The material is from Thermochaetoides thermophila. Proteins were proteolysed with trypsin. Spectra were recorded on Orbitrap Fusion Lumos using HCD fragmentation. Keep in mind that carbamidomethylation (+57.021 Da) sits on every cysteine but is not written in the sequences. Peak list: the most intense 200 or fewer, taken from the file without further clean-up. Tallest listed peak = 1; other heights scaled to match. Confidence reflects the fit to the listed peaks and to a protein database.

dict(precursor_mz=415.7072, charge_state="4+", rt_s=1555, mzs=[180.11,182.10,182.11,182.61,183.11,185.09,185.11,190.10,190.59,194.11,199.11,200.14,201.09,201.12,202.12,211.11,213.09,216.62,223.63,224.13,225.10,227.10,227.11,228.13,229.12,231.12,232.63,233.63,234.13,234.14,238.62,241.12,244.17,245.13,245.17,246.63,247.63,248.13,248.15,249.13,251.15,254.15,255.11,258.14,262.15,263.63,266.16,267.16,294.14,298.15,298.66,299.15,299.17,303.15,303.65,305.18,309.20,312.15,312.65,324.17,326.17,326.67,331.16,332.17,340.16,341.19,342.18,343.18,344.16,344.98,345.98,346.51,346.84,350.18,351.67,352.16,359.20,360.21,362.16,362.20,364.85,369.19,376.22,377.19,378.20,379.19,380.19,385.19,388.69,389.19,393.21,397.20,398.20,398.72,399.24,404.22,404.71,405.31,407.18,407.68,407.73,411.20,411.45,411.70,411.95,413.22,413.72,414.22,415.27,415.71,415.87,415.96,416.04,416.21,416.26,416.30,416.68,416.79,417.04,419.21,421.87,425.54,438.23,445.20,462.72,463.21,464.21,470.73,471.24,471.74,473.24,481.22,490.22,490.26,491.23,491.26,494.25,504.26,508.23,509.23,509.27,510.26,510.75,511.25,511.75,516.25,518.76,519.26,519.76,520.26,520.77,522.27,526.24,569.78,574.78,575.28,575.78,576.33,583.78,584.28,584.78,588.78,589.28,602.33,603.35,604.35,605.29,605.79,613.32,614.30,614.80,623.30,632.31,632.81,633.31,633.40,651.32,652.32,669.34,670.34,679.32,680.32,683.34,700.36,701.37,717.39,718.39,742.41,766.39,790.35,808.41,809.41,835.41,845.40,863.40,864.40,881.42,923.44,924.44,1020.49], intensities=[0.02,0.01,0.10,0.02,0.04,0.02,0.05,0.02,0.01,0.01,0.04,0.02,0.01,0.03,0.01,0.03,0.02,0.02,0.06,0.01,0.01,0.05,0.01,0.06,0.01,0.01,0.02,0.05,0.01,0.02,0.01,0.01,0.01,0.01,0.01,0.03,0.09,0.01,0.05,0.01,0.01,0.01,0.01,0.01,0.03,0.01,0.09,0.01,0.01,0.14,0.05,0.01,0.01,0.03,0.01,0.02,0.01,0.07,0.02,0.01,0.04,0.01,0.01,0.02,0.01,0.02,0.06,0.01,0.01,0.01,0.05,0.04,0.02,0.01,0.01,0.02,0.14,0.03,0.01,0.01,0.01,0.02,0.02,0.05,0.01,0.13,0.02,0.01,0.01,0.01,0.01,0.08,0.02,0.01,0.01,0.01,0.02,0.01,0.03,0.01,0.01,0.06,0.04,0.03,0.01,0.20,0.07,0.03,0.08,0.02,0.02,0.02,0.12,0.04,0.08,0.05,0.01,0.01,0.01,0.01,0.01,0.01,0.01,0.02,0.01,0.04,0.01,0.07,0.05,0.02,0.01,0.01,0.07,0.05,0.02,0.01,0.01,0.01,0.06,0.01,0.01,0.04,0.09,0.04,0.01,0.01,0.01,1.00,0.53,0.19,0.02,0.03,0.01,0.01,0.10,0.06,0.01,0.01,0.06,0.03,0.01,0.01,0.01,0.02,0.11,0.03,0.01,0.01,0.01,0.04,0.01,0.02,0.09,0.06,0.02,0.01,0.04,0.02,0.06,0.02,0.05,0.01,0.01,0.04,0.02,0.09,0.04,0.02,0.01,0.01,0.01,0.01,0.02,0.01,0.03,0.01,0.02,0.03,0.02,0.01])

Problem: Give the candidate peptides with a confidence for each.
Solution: HKMPEPDRFYPSR
Conf.: 0.99
Other possibilities: n/a

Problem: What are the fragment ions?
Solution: {"262.15": "y2", "359.20": "y3", "180.11": "y3²⁺", "522.27": "y4", "669.34": "y5", "413.22": "y6²⁺", "470.73": "y7²⁺", "519.26": "y8²⁺", "346.51": "y8³⁺", "583.78": "y9²⁺", "632.31": "y10²⁺", "421.87": "y10³⁺", "266.16": "b2", "397.20": "b3", "199.11": "b3²⁺", "494.25": "b4", "247.63": "b4²⁺", "623.30": "b5", "312.15": "b5²⁺", "331.16": "b8³⁺", "569.78": "b9²⁺", "245.13": "y2-NH3", "341.19": "y3-H2O", "342.18": "y3-NH3", "504.26": "y4-H2O", "651.32": "y5-H2O", "326.17": "y5-H2O²⁺", "808.41": "y6-NH3", "404.22": "y6-H2O²⁺", "404.71": "y6-NH3²⁺", "923.44": "y7-NH3", "1020.49": "y8-NH3", "510.26": "y8-H2O²⁺", "510.75": "y8-NH3²⁺", "574.78": "y9-H2O²⁺", "248.15": "b2-H2O", "379.19": "b3-H2O", "190.10": "b3-H2O²⁺", "190.59": "b3-NH3²⁺", "238.62": "b4-H2O²⁺", "605.29": "b5-H2O", "303.15": "b5-H2O²⁺", "352.16": "b6-NH3²⁺", "411.20": "p-H2O⁴⁺", "411.45": "p-NH3⁴⁺", "415.71": "p⁴⁺", "185.09": "int. PS", "213.09": "int. PD", "227.10": "int. PE", "369.19": "int. PDR", "419.21": "int. DRF", "516.25": "int. PDRF", "679.32": "int. PDRFY", "248.13": "b4²⁺ M+1", "267.16": "b2 M+1", "303.65": "b5-H2O²⁺ M+1", "312.65": "b5²⁺ M+1", "326.67": "y5-H2O²⁺ M+1", "343.18": "y3-NH3 M+1", "346.84": "y8³⁺ M+1", "360.21": "y3 M+1", "380.19": "b3-H2O M+1", "398.20": "b3 M+1", "411.70": "p-NH3⁴⁺ M+1", "411.95": "p-NH3⁴⁺ M+2", "413.72": "y6²⁺ M+1", "414.22": "y6²⁺ M+2", "415.96": "p⁴⁺ M+1", "471.24": "y7²⁺ M+1", "471.74": "y7²⁺ M+2", "511.25": "y8-NH3²⁺ M+1", "511.75": "y8-NH3²⁺ M+2", "519.76": "y8²⁺ M+1", "520.26": "y8²⁺ M+2", "520.77": "y8²⁺ M+3", "575.28": "y9-H2O²⁺ M+1", "575.78": "y9-H2O²⁺ M+2", "584.28": "y9²⁺ M+1", "584.78": "y9²⁺ M+2", "632.81": "y10²⁺ M+1", "633.31": "y10²⁺ M+2", "652.32": "y5-H2O M+1", "670.34": "y5 M+1", "680.32": "int. PDRFY M+1", "809.41": "y6-NH3 M+1", "924.44": "y7-NH3 M+1"}

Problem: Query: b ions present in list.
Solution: b2, b3, b4, b5, b8 and b9.

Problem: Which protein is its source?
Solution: Uncharacterized protein (CTHT_0032450, G0S569, Chaetomium thermophilum), residues 56 to 68.

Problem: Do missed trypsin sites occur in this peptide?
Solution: After K2 and R8; 2 in total.